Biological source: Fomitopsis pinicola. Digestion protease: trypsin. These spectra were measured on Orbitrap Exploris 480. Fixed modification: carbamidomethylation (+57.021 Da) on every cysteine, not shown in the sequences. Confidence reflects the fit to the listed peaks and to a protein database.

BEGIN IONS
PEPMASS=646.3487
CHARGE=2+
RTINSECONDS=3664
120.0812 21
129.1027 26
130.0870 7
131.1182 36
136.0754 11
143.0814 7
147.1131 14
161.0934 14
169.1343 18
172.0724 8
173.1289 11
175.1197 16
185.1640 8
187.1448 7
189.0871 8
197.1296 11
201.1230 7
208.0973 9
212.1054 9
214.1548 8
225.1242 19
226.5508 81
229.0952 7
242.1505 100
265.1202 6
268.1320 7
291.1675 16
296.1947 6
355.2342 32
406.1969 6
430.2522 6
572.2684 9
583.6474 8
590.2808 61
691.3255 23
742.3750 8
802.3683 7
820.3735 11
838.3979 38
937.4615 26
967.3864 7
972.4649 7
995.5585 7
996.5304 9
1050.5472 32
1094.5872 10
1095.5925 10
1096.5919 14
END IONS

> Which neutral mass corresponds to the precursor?
Take the m/z, subtract 1.00728, multiply what remains by 2, and you get 1290.683 Da.

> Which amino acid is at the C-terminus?
It is lysine (K).

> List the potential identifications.
LQLVFTPSDGSK
Probability correct: 0.99
Alternative assignments: none close

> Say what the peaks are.
mz,ion
120.0812,imm F
129.1027,y1-H2O
130.0870,y1-NH3
147.1131,y1
214.1548,a2
225.1242,b2-NH3
242.1505,b2
291.1675,y3
355.2342,b3
406.1969,y4
572.2684,y6-H2O
590.2808,y6
691.3255,y7
820.3735,y8-H2O
838.3979,y8
937.4615,y9
1050.5472,y10

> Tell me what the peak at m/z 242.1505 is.
m/z 242.1505 is b2: the first 2 residues (LQ), charge 1+.